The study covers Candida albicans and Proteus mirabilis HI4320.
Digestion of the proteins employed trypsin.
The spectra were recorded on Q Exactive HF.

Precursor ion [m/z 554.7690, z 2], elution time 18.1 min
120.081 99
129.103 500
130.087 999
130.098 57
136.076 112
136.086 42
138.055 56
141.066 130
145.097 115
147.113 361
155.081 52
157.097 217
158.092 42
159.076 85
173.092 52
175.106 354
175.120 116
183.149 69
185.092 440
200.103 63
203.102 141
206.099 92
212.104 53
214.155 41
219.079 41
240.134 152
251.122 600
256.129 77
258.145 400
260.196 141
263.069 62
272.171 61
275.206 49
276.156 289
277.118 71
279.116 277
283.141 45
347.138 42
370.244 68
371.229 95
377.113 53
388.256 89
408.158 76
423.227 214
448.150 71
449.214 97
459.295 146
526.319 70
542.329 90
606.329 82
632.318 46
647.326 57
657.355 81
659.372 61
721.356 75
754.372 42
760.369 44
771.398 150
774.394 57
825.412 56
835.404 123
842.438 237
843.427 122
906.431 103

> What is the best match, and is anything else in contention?
TTANDM(+15.99)AQLK (high, 99%)

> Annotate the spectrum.
y1-NH3 130.087, y1-H2O 129.103, b2-H2O 185.092, y1 147.113, a2 175.106, y8-CH4SO 842.438, y7-CH4SO 771.398, y4 459.295, y2 260.196, b2 203.102, y7 835.404, y8 906.431, y3-NH3 371.229, y5-CH4SO 542.329, y3 388.256, y5 606.329, y6-CH4SO 657.355, b3-H2O 256.129, y6 721.356, int(ANDM(+15.99)) 448.150, y3-H2O 370.244, int(NDM(+15.99)) 377.113, int(M(+15.99)AQ) 347.138

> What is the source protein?
Exported protein (PMI1297, B4EVY8, Proteus mirabilis), residues 436 to 445.